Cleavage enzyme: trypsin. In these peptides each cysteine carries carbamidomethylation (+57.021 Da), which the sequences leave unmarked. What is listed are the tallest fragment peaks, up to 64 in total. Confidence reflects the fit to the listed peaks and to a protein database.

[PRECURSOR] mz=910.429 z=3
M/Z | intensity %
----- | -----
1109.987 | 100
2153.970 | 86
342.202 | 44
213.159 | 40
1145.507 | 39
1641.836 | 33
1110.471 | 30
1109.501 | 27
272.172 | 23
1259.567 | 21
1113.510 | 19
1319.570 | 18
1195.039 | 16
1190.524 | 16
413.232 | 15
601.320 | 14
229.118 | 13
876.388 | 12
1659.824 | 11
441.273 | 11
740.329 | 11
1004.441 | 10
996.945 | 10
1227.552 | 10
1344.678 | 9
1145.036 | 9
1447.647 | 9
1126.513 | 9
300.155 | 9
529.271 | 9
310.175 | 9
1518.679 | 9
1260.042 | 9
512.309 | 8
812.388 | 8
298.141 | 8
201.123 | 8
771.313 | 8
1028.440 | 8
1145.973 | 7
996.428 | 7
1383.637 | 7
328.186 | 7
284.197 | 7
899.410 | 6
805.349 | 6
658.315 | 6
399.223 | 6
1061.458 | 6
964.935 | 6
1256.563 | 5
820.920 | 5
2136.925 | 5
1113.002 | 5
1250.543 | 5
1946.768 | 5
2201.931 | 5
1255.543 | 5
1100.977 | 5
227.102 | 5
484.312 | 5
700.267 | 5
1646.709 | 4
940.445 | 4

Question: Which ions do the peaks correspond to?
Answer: {"213.159": "b2", "272.172": "y2", "298.141": "internal APE", "300.155": "internal EVA", "310.175": "internal VEV-18", "328.186": "internal VEV", "342.202": "b3", "399.223": "internal VEVA", "441.273": "b4", "484.312": "a5", "512.309": "b5", "529.271": "y4", "658.315": "y5", "805.349": "y6", "812.388": "y7-64", "876.388": "y7", "940.445": "y8-64", "996.428": "y16^2+", "1004.441": "y8", "1100.977": "y18-17^2+", "1109.501": "y18^2+", "1190.524": "y9", "1250.543": "y21-17^2+", "1319.570": "y10", "1447.647": "y11", "1518.679": "y12", "2153.970": "y18-64"}

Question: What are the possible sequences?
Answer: LVEVAPESEEQAKEWQAM[Oxidation]EQEPR
Confidence in the match: 99%

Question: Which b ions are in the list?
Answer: b2, b3, b4 and b5.